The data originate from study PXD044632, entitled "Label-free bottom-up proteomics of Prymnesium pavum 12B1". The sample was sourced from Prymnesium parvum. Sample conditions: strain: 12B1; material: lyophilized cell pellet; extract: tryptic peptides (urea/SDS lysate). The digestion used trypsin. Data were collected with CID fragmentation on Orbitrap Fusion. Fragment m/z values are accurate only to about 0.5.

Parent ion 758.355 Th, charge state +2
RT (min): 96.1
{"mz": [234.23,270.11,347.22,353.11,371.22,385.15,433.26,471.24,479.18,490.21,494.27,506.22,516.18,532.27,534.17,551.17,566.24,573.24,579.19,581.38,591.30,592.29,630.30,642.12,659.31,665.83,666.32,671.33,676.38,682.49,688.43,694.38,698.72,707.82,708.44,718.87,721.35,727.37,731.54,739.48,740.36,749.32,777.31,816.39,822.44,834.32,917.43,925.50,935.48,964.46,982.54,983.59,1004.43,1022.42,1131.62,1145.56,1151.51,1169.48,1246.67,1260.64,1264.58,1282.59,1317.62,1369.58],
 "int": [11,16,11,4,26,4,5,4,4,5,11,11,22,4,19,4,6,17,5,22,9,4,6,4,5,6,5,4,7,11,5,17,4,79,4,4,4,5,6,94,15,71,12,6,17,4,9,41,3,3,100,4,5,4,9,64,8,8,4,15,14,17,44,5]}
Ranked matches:
- TPGDYGWGTSFLSK	very high
Bonds covered: 13 of 13 | From protein: Light harvesting protein (AB1Y20_008348, A0AB34IR02) | Location: 185-198 | Taxon: Prymnesium parvum | Observed mass: 1514.695 Da
Peak annotations: y9 = 982.54; y7 = 739.48; y13^2 = 707.82; prec-H2O^2 = 749.32; y10 = 1145.56; y12 = 1317.62; y8 = 925.50; b4 = 371.22; b5-H2O = 516.18; y5 = 581.38; b5 = 534.17; b12 = 1282.59; b6-H2O = 573.24; y11 = 1260.64; y7 iso1 = 740.36; b12-H2O = 1264.58; b7 = 777.31; y6 = 682.49; y4 = 494.27; a5 = 506.22; y3 = 347.22; y2 = 234.23; b9-H2O = 917.43; b6 = 591.30; b11 = 1169.48; b11-H2O = 1151.51; b8-H2O = 816.39; b10-H2O = 1004.43; b13 = 1369.58; y12^2 = 659.31; b4-H2O = 353.11; y9 iso1 = 983.59; y7-H2O = 721.35; b8 = 834.32; b6 iso1 = 592.29; b10 = 1022.42; y9-H2O = 964.46; b9 = 935.48